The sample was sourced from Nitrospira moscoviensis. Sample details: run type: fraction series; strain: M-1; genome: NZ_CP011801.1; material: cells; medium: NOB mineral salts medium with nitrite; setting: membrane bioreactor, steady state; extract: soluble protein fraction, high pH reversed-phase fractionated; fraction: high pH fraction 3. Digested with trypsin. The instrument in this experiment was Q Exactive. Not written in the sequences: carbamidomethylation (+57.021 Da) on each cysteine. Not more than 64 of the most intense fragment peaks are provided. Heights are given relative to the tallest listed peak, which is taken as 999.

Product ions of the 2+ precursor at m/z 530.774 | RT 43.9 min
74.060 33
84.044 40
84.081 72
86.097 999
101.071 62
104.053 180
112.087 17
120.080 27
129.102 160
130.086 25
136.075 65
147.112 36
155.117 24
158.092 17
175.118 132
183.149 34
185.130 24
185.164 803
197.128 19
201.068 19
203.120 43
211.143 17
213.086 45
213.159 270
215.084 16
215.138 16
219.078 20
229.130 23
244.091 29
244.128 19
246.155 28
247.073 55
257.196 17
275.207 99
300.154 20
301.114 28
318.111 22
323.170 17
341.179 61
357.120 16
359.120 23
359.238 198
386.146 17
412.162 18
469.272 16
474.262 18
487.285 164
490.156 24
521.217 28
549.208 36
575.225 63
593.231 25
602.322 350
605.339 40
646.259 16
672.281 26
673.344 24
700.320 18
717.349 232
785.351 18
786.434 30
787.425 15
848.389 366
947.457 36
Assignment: LVMDAGDIAR
Estimated confidence: confident
Formula: C44H77N13O15S | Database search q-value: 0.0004 | Precursor neutral mass: 1059.533 Da
Fragment assignments: imm L/I at 86.097; imm M at 104.053; imm R-NH3 at 112.087; y1-NH3 at 158.092; y1 at 175.118; a2 at 185.164; b2 at 213.159; int MD-CO at 219.078; y2-NH3 at 229.130; int DAG at 244.091; y2 at 246.155; int MD at 247.073; int DIA at 300.154; int MDA at 318.111; int DAGD at 359.120; y3 at 359.238; y4 at 474.262; y6 at 602.322; y7-NH3 at 700.320; y7 at 717.349; y8 at 848.389; y9 at 947.457